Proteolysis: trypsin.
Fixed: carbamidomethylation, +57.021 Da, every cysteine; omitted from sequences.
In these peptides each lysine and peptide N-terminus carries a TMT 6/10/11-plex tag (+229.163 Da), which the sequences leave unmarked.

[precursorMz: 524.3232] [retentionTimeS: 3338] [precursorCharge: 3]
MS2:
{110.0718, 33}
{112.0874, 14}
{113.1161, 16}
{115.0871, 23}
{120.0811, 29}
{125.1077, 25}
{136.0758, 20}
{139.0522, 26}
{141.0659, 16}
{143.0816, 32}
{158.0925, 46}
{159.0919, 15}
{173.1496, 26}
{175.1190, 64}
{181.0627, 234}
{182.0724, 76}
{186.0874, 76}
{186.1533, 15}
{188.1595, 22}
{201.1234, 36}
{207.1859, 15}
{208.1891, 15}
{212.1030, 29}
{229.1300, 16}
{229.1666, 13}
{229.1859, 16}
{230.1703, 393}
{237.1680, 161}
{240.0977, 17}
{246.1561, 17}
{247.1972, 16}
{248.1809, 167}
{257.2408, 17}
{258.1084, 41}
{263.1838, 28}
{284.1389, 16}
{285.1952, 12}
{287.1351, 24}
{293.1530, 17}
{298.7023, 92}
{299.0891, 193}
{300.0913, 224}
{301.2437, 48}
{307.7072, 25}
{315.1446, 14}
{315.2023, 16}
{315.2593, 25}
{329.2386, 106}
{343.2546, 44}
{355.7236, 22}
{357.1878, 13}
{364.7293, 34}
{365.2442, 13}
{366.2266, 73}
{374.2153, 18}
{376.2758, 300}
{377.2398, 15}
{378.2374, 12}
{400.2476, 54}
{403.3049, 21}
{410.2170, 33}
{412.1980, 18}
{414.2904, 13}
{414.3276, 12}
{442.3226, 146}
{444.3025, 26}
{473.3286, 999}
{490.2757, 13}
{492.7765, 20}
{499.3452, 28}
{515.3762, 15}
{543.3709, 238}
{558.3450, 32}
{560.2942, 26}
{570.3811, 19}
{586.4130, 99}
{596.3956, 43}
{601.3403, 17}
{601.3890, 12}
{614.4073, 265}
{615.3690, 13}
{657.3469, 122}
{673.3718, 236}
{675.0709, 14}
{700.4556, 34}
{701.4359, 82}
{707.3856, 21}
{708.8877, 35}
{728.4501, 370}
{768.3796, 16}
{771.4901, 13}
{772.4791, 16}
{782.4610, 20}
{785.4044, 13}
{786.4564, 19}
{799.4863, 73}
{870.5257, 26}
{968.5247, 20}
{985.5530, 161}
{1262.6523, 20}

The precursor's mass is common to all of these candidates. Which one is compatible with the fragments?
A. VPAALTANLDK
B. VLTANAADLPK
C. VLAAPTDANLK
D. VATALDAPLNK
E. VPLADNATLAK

Answer: B
In terms of matched b and y ions, the counts are 3 for A, 14 for B, 3 for C, 4 for D and 2 for E.

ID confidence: secure, 99%
Interpreted peaks: 115.0871 = internal AA-CO, 143.0816 = internal AA, 158.0925 = internal AN-CO, 186.0874 = internal AN, 230.1703 = cleaved tag, 237.1680 = y2^2+, 258.1084 = internal AAD, 285.1952 = y3-NH3^2+, 287.1351 = internal TAN, 301.2437 = a1, 329.2386 = b1, 376.2758 = y1, 414.3276 = a2, 442.3226 = b2, 473.3286 = y2, 515.3762 = a3, 543.3709 = b3, 586.4130 = y3, 596.3956 = b4-H2O, 614.4073 = b4, 700.4556 = a5, 701.4359 = y4, 728.4501 = b5, 771.4901 = a6, 772.4791 = y5, 782.4610 = b6-NH3, 799.4863 = b6, 870.5257 = b7, 968.5247 = b8-NH3, 985.5530 = b8